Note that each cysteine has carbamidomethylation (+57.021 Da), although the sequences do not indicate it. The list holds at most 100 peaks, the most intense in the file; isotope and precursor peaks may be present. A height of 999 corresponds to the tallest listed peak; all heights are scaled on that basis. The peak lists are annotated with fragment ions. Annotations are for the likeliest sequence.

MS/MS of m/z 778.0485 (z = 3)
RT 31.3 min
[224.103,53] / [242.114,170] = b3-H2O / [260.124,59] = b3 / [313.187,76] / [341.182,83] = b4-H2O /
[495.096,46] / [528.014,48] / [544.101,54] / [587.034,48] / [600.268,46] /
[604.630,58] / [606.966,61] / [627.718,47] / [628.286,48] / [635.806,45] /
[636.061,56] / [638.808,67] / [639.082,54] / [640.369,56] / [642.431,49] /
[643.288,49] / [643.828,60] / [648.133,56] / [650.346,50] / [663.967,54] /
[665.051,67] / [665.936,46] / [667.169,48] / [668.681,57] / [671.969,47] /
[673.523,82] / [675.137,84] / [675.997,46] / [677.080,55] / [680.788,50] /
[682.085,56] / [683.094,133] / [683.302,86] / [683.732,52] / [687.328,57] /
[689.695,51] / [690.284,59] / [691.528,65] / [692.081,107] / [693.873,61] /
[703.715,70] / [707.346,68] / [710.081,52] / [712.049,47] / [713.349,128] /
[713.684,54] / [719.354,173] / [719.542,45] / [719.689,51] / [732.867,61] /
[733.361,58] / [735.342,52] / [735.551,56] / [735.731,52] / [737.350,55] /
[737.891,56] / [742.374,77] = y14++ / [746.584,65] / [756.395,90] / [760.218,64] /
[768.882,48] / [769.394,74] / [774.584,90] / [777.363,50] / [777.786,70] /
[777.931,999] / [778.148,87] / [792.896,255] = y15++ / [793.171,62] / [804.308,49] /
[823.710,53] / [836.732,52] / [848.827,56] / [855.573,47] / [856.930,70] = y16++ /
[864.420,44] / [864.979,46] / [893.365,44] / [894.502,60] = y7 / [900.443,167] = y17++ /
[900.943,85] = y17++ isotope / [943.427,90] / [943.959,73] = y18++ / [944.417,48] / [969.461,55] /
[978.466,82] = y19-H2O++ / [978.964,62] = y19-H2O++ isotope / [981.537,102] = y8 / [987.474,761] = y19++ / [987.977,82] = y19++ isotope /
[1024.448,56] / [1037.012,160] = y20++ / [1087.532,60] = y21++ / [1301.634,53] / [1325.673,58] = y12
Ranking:
1. ASTVSSSQTGTAGSESISDKIYR (0.99)
Modifications: none | Formula: C95H158N28O40 | Monoisotopic mass: 2331.1190 Da | Precursor mass error: +2.0 ppm | Intensity explained: 29% | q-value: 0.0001 | Precursor neutral mass: 2331.124 Da | Order not fixed by the main ion series: A1-S2, G10-T11, A12-E15, I17-R23

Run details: The sample is from Toxoplasma gondii ME49. The proteins underwent trypsin digestion.